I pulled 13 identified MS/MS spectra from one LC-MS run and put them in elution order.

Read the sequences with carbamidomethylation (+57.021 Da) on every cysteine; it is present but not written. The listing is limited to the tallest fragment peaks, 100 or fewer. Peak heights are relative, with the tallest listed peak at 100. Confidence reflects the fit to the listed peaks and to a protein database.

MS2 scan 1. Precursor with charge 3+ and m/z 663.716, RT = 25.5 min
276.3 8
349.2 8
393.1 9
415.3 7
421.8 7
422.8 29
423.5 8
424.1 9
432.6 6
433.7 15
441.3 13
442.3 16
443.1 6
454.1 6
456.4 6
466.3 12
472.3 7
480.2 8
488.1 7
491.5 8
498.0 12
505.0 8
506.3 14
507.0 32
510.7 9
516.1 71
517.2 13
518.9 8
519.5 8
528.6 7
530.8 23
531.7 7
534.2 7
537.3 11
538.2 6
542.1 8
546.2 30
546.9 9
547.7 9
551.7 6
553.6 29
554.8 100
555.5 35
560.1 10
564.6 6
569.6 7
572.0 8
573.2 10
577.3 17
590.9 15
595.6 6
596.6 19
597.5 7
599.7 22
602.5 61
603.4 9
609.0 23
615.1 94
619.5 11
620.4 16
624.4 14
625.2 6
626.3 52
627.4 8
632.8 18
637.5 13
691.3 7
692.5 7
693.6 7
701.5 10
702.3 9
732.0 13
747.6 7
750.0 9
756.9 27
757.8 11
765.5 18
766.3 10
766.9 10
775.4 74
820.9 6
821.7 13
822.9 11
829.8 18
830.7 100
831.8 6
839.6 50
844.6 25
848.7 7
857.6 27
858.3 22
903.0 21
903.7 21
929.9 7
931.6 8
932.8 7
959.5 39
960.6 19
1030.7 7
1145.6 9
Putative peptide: IAKQSSKTDVSPKKSKKE
Certainty: 0.99
PTMs: none
Bonds covered: 9 of 17
Source protein: Protein gar2 (gar2, P41891)
Organism: Schizosaccharomyces pombe
Identified fragments: y2 at 276.3 | b8++ or y7++ at 422.8 | b4 at 441.3 | y8++ at 466.3 | y4 at 491.5 | y9-H2O++ at 507.0 | y9++ at 516.1 | b11++ or y10++ at 573.2 | y16+++ at 602.5 | y5 at 619.5 | y17+++ at 626.3 | y6 at 747.6 | b14++ at 750.0 | y7 or b8 at 844.6 | b16++ at 857.6 | y16++ at 903.0 | y8 at 931.6 | b9 at 959.5 | b9 M+1 at 960.6 | y9 at 1030.7 | y10 or b11 at 1145.6

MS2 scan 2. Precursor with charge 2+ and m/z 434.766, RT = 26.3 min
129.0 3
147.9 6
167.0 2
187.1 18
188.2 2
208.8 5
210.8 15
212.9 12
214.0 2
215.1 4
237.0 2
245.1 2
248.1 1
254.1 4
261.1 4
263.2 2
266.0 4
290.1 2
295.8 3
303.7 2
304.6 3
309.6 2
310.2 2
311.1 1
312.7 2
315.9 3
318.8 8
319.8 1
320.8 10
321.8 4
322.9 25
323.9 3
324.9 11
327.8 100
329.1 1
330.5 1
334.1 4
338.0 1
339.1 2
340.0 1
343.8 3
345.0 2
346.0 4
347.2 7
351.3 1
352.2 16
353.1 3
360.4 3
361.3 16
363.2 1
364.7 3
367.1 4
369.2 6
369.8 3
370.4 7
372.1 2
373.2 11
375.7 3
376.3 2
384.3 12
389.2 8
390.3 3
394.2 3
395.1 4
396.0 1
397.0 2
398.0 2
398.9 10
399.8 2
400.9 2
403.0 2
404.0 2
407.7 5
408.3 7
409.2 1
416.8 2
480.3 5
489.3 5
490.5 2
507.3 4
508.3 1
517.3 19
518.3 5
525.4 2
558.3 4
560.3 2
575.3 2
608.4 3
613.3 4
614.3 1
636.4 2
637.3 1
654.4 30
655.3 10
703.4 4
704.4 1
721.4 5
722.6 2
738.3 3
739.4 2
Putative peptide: TLHKKIE
Certainty: 0.99
PTMs: none
Bonds covered: 6 of 6
Source protein: V-type proton ATPase catalytic subunit A (vma1, P31406)
Organism: Schizosaccharomyces pombe
Identified fragments: y1 at 147.9 | a2 at 187.1 | b2 at 215.1 | y2 at 261.1 | y5++ at 327.8 | b3-H2O at 334.1 | b3 at 352.2 | b3 M+1 at 353.1 | b6++ at 361.3 | y6++ at 384.3 | y3 at 389.2 | b4 at 480.3 | y4 at 517.3 | y4 M+1 at 518.3 | b5 at 608.4 | y5-H2O at 636.4 | y5 at 654.4 | y5 M+1 at 655.3 | b6-H2O at 703.4 | b6 at 721.4 | b6 M+1 at 722.6

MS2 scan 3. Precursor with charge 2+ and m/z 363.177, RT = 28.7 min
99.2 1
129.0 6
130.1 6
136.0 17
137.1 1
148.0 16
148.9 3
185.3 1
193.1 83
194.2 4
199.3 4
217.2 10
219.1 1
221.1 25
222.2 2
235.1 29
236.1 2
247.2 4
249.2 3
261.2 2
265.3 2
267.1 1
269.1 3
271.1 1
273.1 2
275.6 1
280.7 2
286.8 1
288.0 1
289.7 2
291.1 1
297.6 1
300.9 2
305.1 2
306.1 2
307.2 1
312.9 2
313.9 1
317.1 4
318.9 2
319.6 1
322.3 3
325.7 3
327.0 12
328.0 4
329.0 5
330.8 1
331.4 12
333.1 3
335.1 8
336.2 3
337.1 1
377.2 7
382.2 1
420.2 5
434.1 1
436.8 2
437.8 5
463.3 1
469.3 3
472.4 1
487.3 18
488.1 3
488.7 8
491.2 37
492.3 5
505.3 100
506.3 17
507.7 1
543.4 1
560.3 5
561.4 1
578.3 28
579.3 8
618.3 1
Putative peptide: GYKAASE
Certainty: 0.99
PTMs: none
Bonds covered: 5 of 6
Source protein: Checkpoint signal transducer rad24 (rad24, P42656)
Organism: Schizosaccharomyces pombe
Identified fragments: Y immonium at 136.0 | y1 at 148.0 | a2 at 193.1 | b2 at 221.1 | y2 at 235.1 | y4 at 377.2 | b4 at 420.2 | y5-H2O at 487.3 | y5-H2O M+1 at 488.1 | b5 at 491.2 | b5 M+1 at 492.3 | y5 at 505.3 | y5 M+1 at 506.3 | b6-H2O at 560.3 | b6-H2O M+1 at 561.4 | b6 at 578.3 | b6 M+1 at 579.3

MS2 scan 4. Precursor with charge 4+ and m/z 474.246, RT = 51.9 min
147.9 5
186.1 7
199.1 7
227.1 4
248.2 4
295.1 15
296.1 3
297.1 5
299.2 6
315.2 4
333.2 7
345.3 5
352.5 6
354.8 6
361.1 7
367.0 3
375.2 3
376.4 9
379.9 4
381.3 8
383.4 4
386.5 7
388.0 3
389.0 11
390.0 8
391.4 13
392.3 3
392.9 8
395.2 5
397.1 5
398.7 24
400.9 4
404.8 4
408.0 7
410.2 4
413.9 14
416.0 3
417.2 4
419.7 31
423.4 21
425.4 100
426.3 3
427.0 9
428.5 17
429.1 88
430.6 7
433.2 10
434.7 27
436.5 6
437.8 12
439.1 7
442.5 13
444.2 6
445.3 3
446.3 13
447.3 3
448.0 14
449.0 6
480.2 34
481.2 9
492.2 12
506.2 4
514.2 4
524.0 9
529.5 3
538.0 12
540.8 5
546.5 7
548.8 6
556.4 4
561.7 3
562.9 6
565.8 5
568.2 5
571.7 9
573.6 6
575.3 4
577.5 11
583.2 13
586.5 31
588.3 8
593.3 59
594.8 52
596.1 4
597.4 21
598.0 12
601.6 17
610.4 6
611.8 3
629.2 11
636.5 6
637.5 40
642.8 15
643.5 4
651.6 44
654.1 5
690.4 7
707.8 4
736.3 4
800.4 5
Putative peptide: GERARTKDCNLLGKFE
Certainty: 0.99
PTMs: only the fixed ones
Bonds covered: 8 of 15
Identified fragments: y2 at 295.1 | y3 at 423.4 | y11+++ at 442.5 | y4 at 480.2 | y4 M+1 at 481.2 | b9++ at 538.0 | y5-H2O at 575.3 | b15+++ at 583.2 | y5 at 593.3 | b10++ at 594.8 | b11++ at 651.6

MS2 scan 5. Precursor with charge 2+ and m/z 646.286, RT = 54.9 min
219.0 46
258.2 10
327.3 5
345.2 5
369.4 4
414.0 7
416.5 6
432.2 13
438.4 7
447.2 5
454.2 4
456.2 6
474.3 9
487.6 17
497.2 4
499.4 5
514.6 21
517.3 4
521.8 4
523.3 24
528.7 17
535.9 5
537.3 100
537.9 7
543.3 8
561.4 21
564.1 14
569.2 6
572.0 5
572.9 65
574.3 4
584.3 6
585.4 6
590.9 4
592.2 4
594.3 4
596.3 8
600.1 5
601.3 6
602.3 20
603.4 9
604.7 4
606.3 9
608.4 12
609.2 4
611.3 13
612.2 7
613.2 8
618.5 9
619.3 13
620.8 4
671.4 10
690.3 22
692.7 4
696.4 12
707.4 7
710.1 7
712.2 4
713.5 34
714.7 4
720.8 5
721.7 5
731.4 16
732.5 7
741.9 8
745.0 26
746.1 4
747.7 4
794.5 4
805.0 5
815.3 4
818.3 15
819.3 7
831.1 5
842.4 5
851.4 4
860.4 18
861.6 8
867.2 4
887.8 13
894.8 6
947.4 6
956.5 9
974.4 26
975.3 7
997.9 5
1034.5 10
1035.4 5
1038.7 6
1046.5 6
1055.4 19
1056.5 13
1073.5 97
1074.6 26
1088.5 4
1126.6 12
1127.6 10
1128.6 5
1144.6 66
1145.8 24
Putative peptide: SVASEQEENVAE
Certainty: 0.99
PTMs: none
Bonds covered: 9 of 11
Source protein: Dolichyl-phosphate-mannose--protein mannosyltransferase 1 (ogm1, O13898)
Organism: Schizosaccharomyces pombe
Identified fragments: y2 at 219.0 | b3 at 258.2 | b4 at 345.2 | y4 at 432.2 | b5-H2O at 456.2 | b5 at 474.3 | y5-H2O at 543.3 | y5 at 561.4 | a6 at 574.3 | b6-H2O at 584.3 | b6 at 602.3 | b6 M+1 at 603.4 | y6 at 690.3 | b7 at 731.4 | b7 M+1 at 732.5 | y7 at 818.3 | y7 M+1 at 819.3 | b8-H2O at 842.4 | b8 at 860.4 | b8 M+1 at 861.6 | y8 at 947.4 | b9-H2O at 956.5 | b9 at 974.4 | b9 M+1 at 975.3 | y9 at 1034.5 | y9 M+1 at 1035.4 | b10-H2O at 1055.4 | b10 at 1073.5 | b10 M+1 at 1074.6 | y10-NH3 at 1088.5 | b11-H2O at 1126.6 | b11-H2O M+1 at 1127.6 | b11 at 1144.6

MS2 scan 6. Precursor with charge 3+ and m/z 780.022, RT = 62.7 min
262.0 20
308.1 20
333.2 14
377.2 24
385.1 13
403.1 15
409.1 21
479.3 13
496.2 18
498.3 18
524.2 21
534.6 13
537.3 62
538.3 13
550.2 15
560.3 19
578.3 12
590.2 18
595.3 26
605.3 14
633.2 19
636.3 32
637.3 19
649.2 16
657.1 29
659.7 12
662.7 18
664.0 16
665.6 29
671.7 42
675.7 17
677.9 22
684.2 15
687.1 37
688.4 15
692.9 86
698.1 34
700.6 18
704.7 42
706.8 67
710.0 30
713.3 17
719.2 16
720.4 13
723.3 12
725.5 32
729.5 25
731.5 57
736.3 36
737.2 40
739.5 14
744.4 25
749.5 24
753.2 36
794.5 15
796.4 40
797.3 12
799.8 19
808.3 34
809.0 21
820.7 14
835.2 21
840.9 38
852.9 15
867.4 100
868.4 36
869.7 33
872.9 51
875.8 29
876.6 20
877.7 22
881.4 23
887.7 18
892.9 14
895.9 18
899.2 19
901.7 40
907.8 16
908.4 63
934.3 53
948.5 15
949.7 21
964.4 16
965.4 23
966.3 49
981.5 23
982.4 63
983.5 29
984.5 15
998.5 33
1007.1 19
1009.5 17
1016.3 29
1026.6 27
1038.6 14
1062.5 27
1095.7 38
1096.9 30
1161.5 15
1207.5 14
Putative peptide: FDNFAKGTKSM(ox)LDACVKTCE
Certainty: 0.99
PTMs: oxidation on M11
Bonds covered: 14 of 19
Source protein: Phosphoglycerate kinase (pgk1, O60101)
Organism: Schizosaccharomyces pombe
Identified fragments: y2 at 308.1 | b3 at 377.2 | y3 at 409.1 | a4 or b9-H2O++ at 496.2 | b4 at 524.2 | y4 at 537.3 | y4 M+1 at 538.3 | b5 at 595.3 | y5 at 636.3 | y11++ at 665.6 | y18+++ at 692.9 | b6 at 723.3 | y12++ at 729.5 | b13++ at 736.3 | y6 at 796.4 | y6 M+1 at 797.3 | y14++ at 808.3 | y7 at 867.4 | y7 M+1 at 868.4 | b8 at 881.4 | b16++ at 901.7 | y8-H2O at 964.4 | y8-NH3 or b17++ at 965.4 | y17++ or a9 at 981.5 | y8 at 982.4 | y8 M+1 at 983.5 | b9 at 1009.5 | b18++ at 1016.3 | y18++ at 1038.6

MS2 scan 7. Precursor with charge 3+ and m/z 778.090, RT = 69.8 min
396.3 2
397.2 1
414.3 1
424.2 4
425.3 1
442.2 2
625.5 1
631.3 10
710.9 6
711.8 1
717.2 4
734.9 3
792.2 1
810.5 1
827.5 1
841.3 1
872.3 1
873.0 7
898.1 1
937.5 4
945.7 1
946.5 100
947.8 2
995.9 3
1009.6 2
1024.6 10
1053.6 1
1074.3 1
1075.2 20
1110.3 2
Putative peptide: LATGVPIVYHLDKDGKYVSKE
Certainty: 0.90
PTMs: none
Bonds covered: 2 of 20
Source protein: Phosphoglycerate mutase (gpm1, P36623)
Organism: Schizosaccharomyces pombe
Identified fragments: b5-H2O at 424.2 | b5-H2O M+1 at 425.3 | y16+++ or b12-H2O++ at 631.3 | y17++ at 995.9 | y20++ at 1110.3

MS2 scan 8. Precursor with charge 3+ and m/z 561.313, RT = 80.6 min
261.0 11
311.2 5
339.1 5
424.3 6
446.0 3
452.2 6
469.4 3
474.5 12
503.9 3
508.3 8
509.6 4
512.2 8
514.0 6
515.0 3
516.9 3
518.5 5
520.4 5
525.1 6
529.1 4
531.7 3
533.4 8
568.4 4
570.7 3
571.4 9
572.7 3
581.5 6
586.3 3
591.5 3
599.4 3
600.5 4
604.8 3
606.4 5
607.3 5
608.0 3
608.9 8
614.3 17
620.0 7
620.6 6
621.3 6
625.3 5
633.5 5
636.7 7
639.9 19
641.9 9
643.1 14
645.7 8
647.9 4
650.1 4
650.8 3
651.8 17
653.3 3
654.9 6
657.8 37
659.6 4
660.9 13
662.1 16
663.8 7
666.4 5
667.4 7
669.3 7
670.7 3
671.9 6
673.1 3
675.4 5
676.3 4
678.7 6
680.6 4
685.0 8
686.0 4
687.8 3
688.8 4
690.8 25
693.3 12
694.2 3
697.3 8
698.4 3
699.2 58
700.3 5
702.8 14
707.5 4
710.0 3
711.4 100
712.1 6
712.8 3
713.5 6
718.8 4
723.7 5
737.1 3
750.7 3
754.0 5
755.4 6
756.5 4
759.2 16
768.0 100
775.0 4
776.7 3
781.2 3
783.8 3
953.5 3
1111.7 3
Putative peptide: VNAAIVVSSNRPNVLE
Certainty: 0.99
PTMs: none
Bonds covered: 8 of 15
Source protein: Probable phosphoserine phosphatase (SPBC3H7.07c, O74382)
Organism: Schizosaccharomyces pombe
Identified fragments: y2 at 261.0 | y4 at 474.5 | b6 at 568.4 | y5 at 571.4 | b13++ at 662.1 | b7 at 667.4 | y13-H2O++ or y13-NH3++ at 690.8 | y13++ at 699.2 | b14-H2O++ or b14-NH3++ at 702.8 | b14++ at 711.4 | b15-H2O++ at 759.2 | b15++ at 768.0 | b11 at 1111.7

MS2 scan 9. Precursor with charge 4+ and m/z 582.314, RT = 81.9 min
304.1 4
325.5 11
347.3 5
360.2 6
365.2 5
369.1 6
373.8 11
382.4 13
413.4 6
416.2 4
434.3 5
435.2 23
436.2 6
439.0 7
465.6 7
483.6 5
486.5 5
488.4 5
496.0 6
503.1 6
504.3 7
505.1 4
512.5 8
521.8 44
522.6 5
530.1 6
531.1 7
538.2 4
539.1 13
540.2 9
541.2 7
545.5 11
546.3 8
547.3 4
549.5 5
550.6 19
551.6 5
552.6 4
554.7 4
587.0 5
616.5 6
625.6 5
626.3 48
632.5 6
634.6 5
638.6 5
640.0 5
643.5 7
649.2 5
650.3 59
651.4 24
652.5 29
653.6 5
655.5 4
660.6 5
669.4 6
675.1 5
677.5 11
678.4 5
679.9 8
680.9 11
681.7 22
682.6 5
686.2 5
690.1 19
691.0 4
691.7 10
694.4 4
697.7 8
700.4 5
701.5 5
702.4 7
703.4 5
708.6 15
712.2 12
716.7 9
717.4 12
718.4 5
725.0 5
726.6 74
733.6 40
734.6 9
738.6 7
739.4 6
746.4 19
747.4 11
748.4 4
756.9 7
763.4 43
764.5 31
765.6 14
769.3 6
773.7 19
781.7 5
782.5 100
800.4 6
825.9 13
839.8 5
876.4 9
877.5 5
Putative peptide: ARGKTYSPSQIGGFILSKMRE
Certainty: 0.99
PTMs: none
Bonds covered: 12 of 20
Source protein: Iron-sulfur cluster biogenesis chaperone, mitochondrial (ssc1, P22774)
Organism: Schizosaccharomyces pombe
Identified fragments: y2 at 304.1 | y6++ at 382.4 | b4 at 413.4 | y3 at 435.2 | y3 M+1 at 436.2 | y8++ at 512.5 | y14+++ at 521.8 | b10++ at 539.1 | y11++ at 626.3 | y5 at 650.3 | y5 M+1 at 651.4 | b13++ at 652.5 | b6 at 677.5 | b6 M+1 at 678.4 | y12++ at 690.1 | y13++ at 733.6 | b7-H2O or y6-NH3 at 746.4 | y6 at 763.4 | y15++ at 825.9 | y7 at 876.4 | y7 M+1 at 877.5

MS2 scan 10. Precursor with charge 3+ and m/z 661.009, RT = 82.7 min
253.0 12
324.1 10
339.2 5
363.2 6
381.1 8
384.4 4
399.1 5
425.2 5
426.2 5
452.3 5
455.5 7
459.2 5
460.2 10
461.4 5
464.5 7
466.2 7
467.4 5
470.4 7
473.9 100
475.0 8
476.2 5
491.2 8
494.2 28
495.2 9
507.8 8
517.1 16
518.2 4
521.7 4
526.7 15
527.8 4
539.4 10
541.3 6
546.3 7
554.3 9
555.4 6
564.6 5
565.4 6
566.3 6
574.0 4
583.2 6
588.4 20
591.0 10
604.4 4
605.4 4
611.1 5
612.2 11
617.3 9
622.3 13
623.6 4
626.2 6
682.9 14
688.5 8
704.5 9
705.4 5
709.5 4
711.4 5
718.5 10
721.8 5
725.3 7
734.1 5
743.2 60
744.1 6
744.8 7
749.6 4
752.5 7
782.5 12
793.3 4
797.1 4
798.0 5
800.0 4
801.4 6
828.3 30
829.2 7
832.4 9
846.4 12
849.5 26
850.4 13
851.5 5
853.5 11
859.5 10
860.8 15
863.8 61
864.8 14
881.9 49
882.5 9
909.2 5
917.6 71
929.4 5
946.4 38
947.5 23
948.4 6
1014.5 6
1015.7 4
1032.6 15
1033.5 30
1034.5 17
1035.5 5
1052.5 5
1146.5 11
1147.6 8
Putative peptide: LAAQQAAAQQAQLAAQQAAE
Certainty: 0.90
PTMs: none
Bonds covered: 13 of 19
Source protein: Endocytosis protein end4 (end4, Q9P6L5)
Organism: Schizosaccharomyces pombe
Identified fragments: b4 at 384.4 | b10++ at 491.2 | b5-H2O at 494.2 | b5-H2O M+1 at 495.2 | b11++ at 526.7 | y5 at 546.3 | b6 at 583.2 | b12++ at 591.0 | y6 at 617.3 | b14++ at 682.9 | b15++ at 718.5 | b8 at 725.3 | b16++ at 782.5 | y8 at 801.4 | b17++ at 846.4 | b9 at 853.5 | b18++ at 881.9 | b19++ at 917.6 | y9 at 929.4 | b11 at 1052.5

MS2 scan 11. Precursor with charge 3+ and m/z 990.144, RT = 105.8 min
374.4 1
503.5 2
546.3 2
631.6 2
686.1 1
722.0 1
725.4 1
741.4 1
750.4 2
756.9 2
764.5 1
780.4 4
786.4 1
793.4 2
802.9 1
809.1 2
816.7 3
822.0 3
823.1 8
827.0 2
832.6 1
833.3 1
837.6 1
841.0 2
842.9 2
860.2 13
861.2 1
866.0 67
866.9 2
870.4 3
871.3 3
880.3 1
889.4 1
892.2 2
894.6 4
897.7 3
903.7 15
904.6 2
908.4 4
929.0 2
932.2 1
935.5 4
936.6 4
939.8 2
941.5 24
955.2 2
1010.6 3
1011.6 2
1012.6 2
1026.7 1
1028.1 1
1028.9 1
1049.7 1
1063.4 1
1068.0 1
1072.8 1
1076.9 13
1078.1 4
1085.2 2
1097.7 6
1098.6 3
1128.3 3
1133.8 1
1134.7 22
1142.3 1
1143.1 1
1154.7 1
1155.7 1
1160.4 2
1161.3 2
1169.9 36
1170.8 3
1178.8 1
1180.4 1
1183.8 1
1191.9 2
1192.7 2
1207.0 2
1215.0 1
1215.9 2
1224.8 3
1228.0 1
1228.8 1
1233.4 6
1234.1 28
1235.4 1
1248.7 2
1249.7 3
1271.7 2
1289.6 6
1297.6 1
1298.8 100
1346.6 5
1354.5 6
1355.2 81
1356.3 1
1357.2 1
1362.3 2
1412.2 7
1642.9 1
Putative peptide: VLVDLAGRDASGPFEDVGHSEDAQELLE
Certainty: 0.99
PTMs: none
Bonds covered: 11 of 27
Source protein: Probable cytochrome b5 2 (oca8, Q9USM6)
Organism: Schizosaccharomyces pombe
Identified fragments: b16++ at 822.0 | b25+++ at 866.0 | b17++ at 871.3 | b26+++ at 903.7 | b9 at 939.8 | b27+++ at 941.5 | b10 at 1010.6 | b10 M+1 at 1011.6 | b21++ at 1076.9 | b11 at 1097.7 | b11 M+1 at 1098.6 | b23++ at 1169.9 | y24++ at 1271.7

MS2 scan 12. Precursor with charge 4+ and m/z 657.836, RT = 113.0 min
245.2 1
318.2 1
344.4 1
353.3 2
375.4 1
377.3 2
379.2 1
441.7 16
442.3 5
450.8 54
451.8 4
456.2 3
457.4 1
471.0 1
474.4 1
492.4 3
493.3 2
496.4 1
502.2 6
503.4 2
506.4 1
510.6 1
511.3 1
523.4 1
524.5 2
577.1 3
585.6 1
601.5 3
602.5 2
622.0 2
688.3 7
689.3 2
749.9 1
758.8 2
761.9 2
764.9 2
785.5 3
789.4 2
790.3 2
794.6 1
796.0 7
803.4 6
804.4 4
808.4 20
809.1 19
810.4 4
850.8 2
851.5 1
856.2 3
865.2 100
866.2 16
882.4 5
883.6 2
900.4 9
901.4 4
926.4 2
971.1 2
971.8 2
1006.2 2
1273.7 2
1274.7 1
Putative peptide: SLGYKDFDSFLKDVIPDSVRTPE
Certainty: 0.99
PTMs: none
Bonds covered: 6 of 22
Source protein: Putative glycine dehydrogenase (decarboxylating), mitochondrial (gcv2, Q09785)
Organism: Schizosaccharomyces pombe
Identified fragments: y8-H2O++ at 441.7 | y8++ at 450.8 | y4 at 502.2 | y6 at 688.3 | y6 M+1 at 689.3 | y7 at 803.4 | y7 M+1 at 804.4 | b14++ or y14++ at 808.4 | b15++ at 865.2 | y8-H2O at 882.4 | y8 at 900.4 | y8 M+1 at 901.4 | b8 at 926.4 | b17++ at 971.1 | b11 at 1273.7 | b11 M+1 at 1274.7

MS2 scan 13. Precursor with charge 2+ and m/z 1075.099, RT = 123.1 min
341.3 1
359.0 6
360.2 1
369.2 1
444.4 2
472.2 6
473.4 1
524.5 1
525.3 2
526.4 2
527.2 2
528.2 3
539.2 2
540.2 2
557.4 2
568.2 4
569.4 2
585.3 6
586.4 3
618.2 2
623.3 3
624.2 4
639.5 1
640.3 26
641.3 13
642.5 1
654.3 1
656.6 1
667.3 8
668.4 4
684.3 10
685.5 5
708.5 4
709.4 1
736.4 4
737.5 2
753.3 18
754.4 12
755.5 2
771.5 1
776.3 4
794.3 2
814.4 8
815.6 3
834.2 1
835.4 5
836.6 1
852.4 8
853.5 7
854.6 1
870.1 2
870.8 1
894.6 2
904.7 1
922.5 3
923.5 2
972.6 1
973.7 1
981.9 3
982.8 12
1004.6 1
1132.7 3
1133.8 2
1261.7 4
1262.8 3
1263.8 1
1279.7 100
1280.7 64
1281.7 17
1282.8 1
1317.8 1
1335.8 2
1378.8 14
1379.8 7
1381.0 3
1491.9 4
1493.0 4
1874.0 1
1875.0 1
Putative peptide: SVPFNLLVPIPGTPVGDAVKE
Certainty: 0.90
PTMs: none
Bonds covered: 4 of 20
Source protein: Biotin synthase (bio2, O59778)
Organism: Schizosaccharomyces pombe
Identified fragments: b5-H2O at 527.2 | b5-NH3 at 528.2 | b6-H2O or y13++ at 640.3 | b7-H2O at 753.3 | y8 at 814.4 | b8-H2O at 852.4 | y13-H2O at 1261.7 | y13 at 1279.7 | y13 M+1 at 1280.7 | y14 at 1378.8 | y14 M+1 at 1379.8 | y15 at 1491.9 | y15 M+1 at 1493.0

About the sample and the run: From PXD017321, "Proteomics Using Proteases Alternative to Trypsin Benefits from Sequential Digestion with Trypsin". In terms of species, the sample is from Schizosaccharomyces pombe OY26. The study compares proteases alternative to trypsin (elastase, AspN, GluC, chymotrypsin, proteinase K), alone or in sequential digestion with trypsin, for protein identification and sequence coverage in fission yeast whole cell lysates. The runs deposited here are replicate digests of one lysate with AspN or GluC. Conditions of this sample: strain: oy26; material: whole cell lysate; extract: in-gel digest with GluC. Proteins were subjected to digestion with Glu-C. Fragmentation was carried out by CID, with LTQ Orbitrap Elite as the instrument. Expect fragment mass errors of up to 0.5 m/z.